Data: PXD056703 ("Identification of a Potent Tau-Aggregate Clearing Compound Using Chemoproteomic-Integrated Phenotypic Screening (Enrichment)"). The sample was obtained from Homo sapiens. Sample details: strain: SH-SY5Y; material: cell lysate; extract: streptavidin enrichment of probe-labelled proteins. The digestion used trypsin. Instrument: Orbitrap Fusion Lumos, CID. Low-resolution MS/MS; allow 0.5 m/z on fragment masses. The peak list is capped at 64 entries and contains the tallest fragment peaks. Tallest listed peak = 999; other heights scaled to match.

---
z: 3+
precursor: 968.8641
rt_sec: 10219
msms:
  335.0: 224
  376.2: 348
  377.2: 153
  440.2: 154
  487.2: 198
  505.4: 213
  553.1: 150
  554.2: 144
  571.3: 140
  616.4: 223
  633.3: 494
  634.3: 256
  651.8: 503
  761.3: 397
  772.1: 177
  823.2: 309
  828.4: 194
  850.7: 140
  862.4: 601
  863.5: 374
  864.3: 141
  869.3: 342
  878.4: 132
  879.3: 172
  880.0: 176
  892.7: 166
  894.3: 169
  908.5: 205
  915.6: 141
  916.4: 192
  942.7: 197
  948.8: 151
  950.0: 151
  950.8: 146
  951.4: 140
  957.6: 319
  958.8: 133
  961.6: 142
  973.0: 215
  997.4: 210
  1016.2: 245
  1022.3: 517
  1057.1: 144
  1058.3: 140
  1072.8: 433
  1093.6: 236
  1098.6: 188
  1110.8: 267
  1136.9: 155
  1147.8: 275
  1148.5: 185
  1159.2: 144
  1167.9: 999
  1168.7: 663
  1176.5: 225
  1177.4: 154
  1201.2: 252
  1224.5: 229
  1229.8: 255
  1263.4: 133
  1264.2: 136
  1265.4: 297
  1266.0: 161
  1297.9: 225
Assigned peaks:
376.2,y1
505.4,y2
633.3,y3
761.3,y4
862.4,y5
961.6,y6
1147.8,y8
869.3,y13^2
1167.9,y19^2
1224.5,y20^2
571.3,b6
823.2,b16^2
1022.3,b20^2
1072.8,b21^2
1136.9,b22^2
1265.4,b24^2
440.2,b5-H2O
951.4,b10-NH3
634.3,y3 M+1
863.5,y5 M+1
Suggested sequence: SLSGLLPAQTSLEYALLDAVTQQEK[TMT6plex] (90%)
Matched intensity: 43% | Backbone bonds with an ion: 11 of 24 | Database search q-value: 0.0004 | Source protein: NHL repeat-containing protein 2 (NHLRC2, Q8NBF2) | Order taken from the database: S1-L5, P7-L12, E13-L16, D18-A19